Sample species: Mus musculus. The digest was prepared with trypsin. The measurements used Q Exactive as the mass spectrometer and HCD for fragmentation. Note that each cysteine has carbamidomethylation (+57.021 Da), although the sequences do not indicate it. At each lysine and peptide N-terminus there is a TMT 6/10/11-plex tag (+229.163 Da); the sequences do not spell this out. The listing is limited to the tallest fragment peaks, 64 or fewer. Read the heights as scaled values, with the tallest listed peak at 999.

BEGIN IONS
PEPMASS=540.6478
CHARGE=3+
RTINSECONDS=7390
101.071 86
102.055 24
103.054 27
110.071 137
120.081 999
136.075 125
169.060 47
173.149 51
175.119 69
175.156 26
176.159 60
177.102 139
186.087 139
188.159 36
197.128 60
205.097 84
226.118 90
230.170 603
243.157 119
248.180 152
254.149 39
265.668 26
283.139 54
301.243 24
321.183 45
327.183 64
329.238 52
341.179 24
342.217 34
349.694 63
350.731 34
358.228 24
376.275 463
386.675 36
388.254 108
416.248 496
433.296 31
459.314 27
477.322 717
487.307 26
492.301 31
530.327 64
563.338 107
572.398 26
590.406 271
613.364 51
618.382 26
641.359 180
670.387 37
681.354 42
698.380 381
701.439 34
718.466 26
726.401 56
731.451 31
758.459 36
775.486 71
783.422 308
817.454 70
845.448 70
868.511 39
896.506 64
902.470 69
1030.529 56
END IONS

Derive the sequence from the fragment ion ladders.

Converting the precursor at m/z 540.6478 (3+) to neutral mass gives 1618.922 Da.

y ladder as read from the C-terminus, with water plus a proton (19.018) as the base:
y1 376.275: +357.257 = K(+229.16)
y2 477.322: +101.047 = T
y3 590.406: +113.084 = L/I
y4 718.466: +128.060 = Q
y5 775.486: +57.020 = G
From the final y ion to the whole peptide (MH+): 844.44 = a gap of unknown composition

With a proton (1.007) as the starting point, the b ladder from the N-terminus reads:
b1 416.248: +415.241 = W with the terminal +229.16
b3 641.359: +225.111 = perhaps P + Q (order unknown)
b4 698.380: +57.021 = G
b5 845.448: +147.068 = F
b6 902.470: +57.022 = G
b7 1030.529: +128.059 = Q
Spacing between the final b ion and MH+ minus water: 571.39 = a gap of unknown composition

The steps fix W(225.111 Da)GFGQLTK, where a mass stands for residues that they leave open. L is written for L/I.

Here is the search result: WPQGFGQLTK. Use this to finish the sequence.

225.111 = PQ (calculated 225.111)
The peptide's calculated mass is 1618.924 Da.

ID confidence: 99%
Interpreted peaks:
y1: 376.28
y2: 477.32
y3: 590.41
y4: 718.47
y5: 775.49
b1: 416.25
b3: 641.36
b4: 698.38
b5: 845.45
b6: 902.47
b7: 1030.53
y2-H2O: 459.31
y3-H2O: 572.40
y4-NH3: 701.44
y4-H2O²⁺: 350.73
y5-NH3: 758.46
b4-NH3: 681.35
a3: 613.36
a4: 670.39
a5: 817.45
int(GF-CO): 177.10
int(QG): 186.09
int(GF): 205.10
int(PQ): 226.12
int(PQG): 283.14
immonium Q: 101.07
immonium F: 120.08
cleaved tag: 230.17